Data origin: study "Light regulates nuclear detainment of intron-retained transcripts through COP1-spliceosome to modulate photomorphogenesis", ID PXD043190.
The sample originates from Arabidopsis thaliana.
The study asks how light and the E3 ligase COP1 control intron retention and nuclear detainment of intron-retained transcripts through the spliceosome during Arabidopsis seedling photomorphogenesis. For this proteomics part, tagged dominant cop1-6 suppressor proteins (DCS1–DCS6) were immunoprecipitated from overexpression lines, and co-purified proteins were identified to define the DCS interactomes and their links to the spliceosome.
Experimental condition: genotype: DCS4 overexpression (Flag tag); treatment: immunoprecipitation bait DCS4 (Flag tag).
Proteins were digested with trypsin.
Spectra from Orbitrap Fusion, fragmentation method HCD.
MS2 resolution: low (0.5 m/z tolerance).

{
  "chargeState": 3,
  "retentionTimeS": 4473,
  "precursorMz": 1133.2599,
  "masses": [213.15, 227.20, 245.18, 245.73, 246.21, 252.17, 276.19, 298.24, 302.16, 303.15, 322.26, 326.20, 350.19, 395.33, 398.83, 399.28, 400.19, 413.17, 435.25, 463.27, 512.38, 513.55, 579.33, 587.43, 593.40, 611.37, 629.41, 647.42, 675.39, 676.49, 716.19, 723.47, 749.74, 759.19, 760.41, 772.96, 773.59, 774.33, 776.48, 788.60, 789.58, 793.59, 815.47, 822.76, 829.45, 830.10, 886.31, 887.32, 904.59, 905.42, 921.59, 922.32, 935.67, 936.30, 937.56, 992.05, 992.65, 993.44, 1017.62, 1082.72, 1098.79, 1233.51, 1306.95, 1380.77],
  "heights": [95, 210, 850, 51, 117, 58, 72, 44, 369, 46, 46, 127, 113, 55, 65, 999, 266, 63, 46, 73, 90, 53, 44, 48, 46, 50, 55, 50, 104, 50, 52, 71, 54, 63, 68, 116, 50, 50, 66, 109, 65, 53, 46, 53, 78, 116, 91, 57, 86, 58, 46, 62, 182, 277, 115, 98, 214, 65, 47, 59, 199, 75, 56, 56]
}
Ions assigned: {"227.20": "b2", "245.18": "y2", "298.24": "a3", "302.16": "y3", "326.20": "b3", "399.28": "y4", "400.19": "y4 isotope", "512.38": "y5", "647.42": "a6", "675.39": "b6", "676.49": "b6 isotope", "788.60": "b7", "789.58": "b7 isotope", "886.31": "b16 2+", "935.67": "b17 2+", "992.05": "b18 2+", "1380.77": "b12-H2O"}
Top candidate: LLVPDHIPRPPYVESGVLPDISSEFQIPGPE (prob. 90%)
PTMs: none
Chemical formula: C157H241N37O47
Monoisotopic mass: 3396.7606 Da
Precursor error: -0.8 ppm
Share of listed intensity explained: 51%
Bond coverage: 11 of 30
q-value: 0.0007
Peptide ends: one end was not made by the enzyme
Stretches of unproven order: P4-H6, P8-G16, P19-Q26, P30-E31